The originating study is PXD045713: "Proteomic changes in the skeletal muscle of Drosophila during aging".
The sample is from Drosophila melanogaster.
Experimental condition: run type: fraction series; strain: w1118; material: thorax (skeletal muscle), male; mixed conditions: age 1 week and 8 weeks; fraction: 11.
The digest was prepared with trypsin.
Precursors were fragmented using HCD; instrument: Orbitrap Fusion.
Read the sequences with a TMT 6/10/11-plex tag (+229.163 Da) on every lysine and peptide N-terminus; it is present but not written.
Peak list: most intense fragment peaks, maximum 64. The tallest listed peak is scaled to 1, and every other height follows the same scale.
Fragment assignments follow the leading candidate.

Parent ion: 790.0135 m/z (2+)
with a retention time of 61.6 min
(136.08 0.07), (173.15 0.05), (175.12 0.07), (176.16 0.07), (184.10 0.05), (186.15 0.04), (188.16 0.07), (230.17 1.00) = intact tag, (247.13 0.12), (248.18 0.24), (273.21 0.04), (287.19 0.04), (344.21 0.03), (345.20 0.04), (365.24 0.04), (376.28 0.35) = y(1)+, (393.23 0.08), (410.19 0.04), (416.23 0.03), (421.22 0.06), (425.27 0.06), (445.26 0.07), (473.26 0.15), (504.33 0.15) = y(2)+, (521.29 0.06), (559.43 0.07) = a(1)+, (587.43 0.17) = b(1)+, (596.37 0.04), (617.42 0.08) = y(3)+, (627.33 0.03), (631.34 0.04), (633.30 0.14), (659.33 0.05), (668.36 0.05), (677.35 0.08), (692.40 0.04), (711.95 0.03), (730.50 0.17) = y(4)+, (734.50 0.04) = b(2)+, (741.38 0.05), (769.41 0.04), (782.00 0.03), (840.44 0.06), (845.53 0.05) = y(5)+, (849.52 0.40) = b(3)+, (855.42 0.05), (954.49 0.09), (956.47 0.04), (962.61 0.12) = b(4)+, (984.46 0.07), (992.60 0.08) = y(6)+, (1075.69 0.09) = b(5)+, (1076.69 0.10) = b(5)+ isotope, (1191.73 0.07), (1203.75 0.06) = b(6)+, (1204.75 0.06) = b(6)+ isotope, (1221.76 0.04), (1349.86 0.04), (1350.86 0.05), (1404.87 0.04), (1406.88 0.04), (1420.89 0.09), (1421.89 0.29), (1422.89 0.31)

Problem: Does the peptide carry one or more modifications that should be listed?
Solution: No, none to report.

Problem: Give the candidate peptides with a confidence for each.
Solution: KFDIIQK (very high, 99%)

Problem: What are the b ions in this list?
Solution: b1, b2, b3, b4, b5 and b6.

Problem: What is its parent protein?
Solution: GH04176p (Sip1, Q7K5M6), residues 289 to 295.

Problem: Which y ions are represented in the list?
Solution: y1, y2, y3, y4, y5 and y6.